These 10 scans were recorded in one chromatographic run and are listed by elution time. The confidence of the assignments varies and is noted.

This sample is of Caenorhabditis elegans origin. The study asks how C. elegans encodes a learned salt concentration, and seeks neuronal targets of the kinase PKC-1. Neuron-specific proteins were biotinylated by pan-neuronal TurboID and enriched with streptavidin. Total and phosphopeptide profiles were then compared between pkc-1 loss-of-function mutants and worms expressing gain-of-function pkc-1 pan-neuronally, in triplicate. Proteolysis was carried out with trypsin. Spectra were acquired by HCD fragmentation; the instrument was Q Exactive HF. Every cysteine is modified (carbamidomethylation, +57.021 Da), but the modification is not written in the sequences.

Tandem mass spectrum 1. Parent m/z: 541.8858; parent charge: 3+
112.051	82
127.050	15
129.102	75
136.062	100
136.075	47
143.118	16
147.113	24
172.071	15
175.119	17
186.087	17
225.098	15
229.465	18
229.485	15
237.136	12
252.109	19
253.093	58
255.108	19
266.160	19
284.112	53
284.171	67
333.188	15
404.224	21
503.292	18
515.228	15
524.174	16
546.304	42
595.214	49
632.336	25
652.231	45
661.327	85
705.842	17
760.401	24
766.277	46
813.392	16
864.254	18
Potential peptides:
  DHSDS[+79.9663]AGNVDYVHK - tentative
  DHS[+79.9663]DSAGNVDYVHK - speculative
The fragments leave the site open.
Observed mass: 1622.636 Da
Annotation, assuming the first:
b2^2	127.05
y1-H2O	129.10
Imm-Y	136.08
y1	147.11
int(GN)	172.07
a2	225.10
int(VH)	237.14
b2	253.09
y2-H2O	266.16
y2	284.17
int(DYVH)	515.23
b5-H3PO4	524.17
y4	546.30
b6-H3PO4	595.21
b7-H3PO4	652.23
y5	661.33
y6	760.40
b8-H3PO4	766.28
b8	864.25

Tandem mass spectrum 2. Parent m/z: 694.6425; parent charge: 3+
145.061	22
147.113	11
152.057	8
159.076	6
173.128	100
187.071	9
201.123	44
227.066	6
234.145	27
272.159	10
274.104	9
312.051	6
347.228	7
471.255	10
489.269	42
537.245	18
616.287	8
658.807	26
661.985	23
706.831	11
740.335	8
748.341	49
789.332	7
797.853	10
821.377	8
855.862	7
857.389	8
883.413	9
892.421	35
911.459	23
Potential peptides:
  SLAAEAPRDDRDDT[+79.9663]PGTSK - good
Modifications: phosphorylation on T14 | Chemical formula: C80H133N26O37P | Backbone bonds with an ion: 7 of 18 | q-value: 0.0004 | Observed mass: 2080.906 Da | Order not fixed by the main ion series: S1-L2, A4-D9, D10-D13, P15-T17
Annotation:
y1	147.11
int(GT)	159.08
a2	173.13
b2	201.12
y2	234.15
b3	272.16
y5-H2O	471.26
y5	489.27
y10-H3PO4^2	537.25
parent-H3PO4^3	661.99
b13^2	706.83
b14-H3PO4^2	748.34
y15-H3PO4^2	821.38
y17-H3PO4^2	892.42
b9	911.46

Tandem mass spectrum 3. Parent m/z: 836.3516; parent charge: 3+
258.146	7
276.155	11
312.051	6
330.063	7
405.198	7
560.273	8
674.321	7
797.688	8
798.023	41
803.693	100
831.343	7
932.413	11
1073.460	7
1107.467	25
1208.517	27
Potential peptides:
  RSTSQNS[+79.9663]NTDKTDDELTEEEK - tentative
  RSTSQNSNT[+79.9663]DKTDDELTEEEK - speculative
The fragments leave the site open.
Observed mass: 2506.033 Da
Annotation, assuming the first:
y2-H2O	258.15
y2	276.16
y3	405.20
b5	560.27
b6	674.32
parent-H3PO4^3	803.69
b10-H3PO4	1073.46
y9	1107.47
y10	1208.52

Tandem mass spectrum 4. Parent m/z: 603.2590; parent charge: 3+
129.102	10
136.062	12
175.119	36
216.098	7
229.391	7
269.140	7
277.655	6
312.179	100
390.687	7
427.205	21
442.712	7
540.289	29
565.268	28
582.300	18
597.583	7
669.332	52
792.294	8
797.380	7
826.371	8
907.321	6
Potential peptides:
  QRDS[+79.9663]IEDSQEIDHR - good
Modifications: phosphorylation on S4 | Chemical formula: C68H111N24O32P | Backbone bonds with an ion: 6 of 13 | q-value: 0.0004 | Observed mass: 1806.755 Da | Order not fixed by the main ion series: Q1-D7, S8-Q9
Annotation:
y1	175.12
int(SQ)	216.10
y2	312.18
y6-NH3^2	390.69
y3	427.21
y7^2	442.71
y4	540.29
b5-H3PO4	582.30
parent-NH3^3	597.58
y5	669.33
b6-NH3	792.29
b7-H3PO4	826.37
b7-NH3	907.32

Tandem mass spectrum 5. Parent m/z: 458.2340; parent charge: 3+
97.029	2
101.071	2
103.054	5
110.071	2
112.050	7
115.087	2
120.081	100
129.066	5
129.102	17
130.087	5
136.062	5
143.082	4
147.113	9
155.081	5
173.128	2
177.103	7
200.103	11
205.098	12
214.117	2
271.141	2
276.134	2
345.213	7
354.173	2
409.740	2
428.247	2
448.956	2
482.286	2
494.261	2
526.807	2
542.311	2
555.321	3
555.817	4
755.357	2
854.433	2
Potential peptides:
  FGAAATVKTT[+79.9663]PTK - good
  FGAAATVKT[+79.9663]TPTK - speculative
The fragments leave the site open.
Modifications: phosphorylation on T10 | Chemical formula: C58H98N15O21P | Backbone bonds with an ion: 6 of 12 | Observed mass: 1371.680 Da | Order not fixed by the main ion series: F1-G2, A4-T6, K8-T10, P11-T12
Annotation, assuming the first:
int(GA-CO)	101.07
int(AA-CO)	115.09
Imm-F	120.08
int(GA)	129.07
y1-H2O	129.10
y1-NH3	130.09
int(AA)	143.08
y1	147.11
a2	177.10
int(GAA)	200.10
b2	205.10
int(AAA)	214.12
int(GAAA)	271.14
b3	276.13
y3	345.21
y4-H3PO4	428.25
y6	755.36
y7	854.43

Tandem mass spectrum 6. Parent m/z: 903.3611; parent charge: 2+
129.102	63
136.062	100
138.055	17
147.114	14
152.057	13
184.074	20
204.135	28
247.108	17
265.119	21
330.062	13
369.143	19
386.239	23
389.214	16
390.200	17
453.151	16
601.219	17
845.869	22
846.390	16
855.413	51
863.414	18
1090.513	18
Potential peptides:
  ERS[+79.9663]PS[+79.9663]PEPVYDANGK - good
Modifications: phosphorylation on S3 and phosphorylation on S5 | Chemical formula: C70H110N20O32P2 | Backbone bonds with an ion: 5 of 14 | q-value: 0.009 | Observed mass: 1804.708 Da | Order not fixed by the main ion series: E1-S3, P4-E7, P8-D11, A12-N13
Annotation:
y1-H2O	129.10
y1	147.11
y2	204.14
y4	389.21
b3	453.15
y8-NH3	846.39
y8	863.41

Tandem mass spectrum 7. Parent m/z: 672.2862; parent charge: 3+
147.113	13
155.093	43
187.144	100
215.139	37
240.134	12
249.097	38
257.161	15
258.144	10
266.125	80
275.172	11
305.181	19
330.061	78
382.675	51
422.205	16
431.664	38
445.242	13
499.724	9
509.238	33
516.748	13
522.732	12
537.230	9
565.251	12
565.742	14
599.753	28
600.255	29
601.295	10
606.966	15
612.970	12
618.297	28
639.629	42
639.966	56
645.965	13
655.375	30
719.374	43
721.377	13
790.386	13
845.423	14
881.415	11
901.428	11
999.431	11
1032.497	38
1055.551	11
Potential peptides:
  HQTGDRS[+79.9663]PLGS[+79.9663]PISM[+15.9949]QK - good
  HQT[+79.9663]GDRSPLGS[+79.9663]PISM[+15.9949]QK - speculative
The fragments leave the site open.
Modifications: phosphorylation on S7, phosphorylation on S11 and oxidation on M15 | Chemical formula: C76H129N25O33P2S | Backbone bonds with an ion: 7 of 16 | Observed mass: 2013.837 Da | Order not fixed by the main ion series: H1-Q2, T3-S7, P8-S11, P12-I13
Annotation, assuming the first:
y1	147.11
b2-NH3	249.10
y2-H2O	257.16
y2-NH3	258.14
b2	266.13
y2	275.17
b7-H3PO4^2	382.68
y3	422.21
b7^2	431.66
y4-CH4SO	445.24
y4	509.24
b11-H3PO4^2	599.75
b11-H3PO4^2 iso1	600.26
parent-H3PO4^3	639.63
parent-H3PO4^3 iso1	639.97
y6-CH4SO	655.38
y6	719.37
y8-H3PO4	845.42
y10-H3PO4	1055.55

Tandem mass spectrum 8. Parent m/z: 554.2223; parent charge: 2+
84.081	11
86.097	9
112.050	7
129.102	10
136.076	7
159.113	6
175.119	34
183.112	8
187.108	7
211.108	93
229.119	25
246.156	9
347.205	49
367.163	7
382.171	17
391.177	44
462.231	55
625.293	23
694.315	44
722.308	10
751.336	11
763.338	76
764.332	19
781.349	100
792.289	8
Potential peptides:
  [+42.0106]-SVSS[+79.9663]YDTAR - firm
Modifications: acetylation on the N-terminus and phosphorylation on S4 | Chemical formula: C42H67N12O21P | Backbone bonds with an ion: 7 of 8 | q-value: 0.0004 | Observed mass: 1106.430 Da | Order not fixed by the main ion series: S1-V2
Annotation:
Imm-Y	136.08
int(VS-CO)	159.11
y1	175.12
int(VS)	187.11
b2-H2O	211.11
b2	229.12
y2	246.16
y3	347.21
y7-H3PO4^2	391.18
y4	462.23
y5	625.29
y6-H3PO4	694.32
y7-H3PO4	781.35
y6	792.29

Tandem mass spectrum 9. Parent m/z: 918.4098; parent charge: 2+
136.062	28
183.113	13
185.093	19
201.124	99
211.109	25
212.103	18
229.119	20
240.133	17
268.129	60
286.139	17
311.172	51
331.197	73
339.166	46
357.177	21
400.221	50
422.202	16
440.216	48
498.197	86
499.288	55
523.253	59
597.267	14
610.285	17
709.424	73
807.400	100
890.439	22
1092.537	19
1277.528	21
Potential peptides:
  EVGATTSTTT[+79.9663]PIVS[+79.9663]PSK - fair
  EVGATTST[+79.9663]TTPIVS[+79.9663]PSK - speculative
The fragments leave the site open.
Observed mass: 1834.805 Da
Annotation, assuming the first:
int(PS)	185.09
a2	201.12
b2-H2O	211.11
b2	229.12
b3-H2O	268.13
b3	286.14
y3	331.20
b4-H2O	339.17
b4	357.18
y4-H3PO4	400.22
b5-H2O	440.22
y4	498.20
y5-H3PO4	499.29
y5	597.27
y7-H3PO4	709.42
y7	807.40
y8-H3PO4	890.44
y10-H3PO4	1092.54

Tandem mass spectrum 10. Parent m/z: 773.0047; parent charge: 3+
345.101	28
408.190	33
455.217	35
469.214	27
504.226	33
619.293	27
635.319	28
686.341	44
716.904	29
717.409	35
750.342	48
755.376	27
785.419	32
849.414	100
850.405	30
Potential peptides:
  SKS[+79.9663]DQNLASNDDIVDNLGGM[+15.9949]K - tentative
  S[+79.9663]KSDQNLASNDDIVDNLGGM[+15.9949]K - tentative
  SKSDQNLAS[+79.9663]NDDIVDNLGGM[+15.9949]K - speculative
The fragments leave the site open.
Observed mass: 2315.992 Da
Annotation, assuming the first:
y4	408.19
y6	635.32
y7	750.34
b7-H3PO4	755.38
y8-CH4SO	785.42
y8	849.41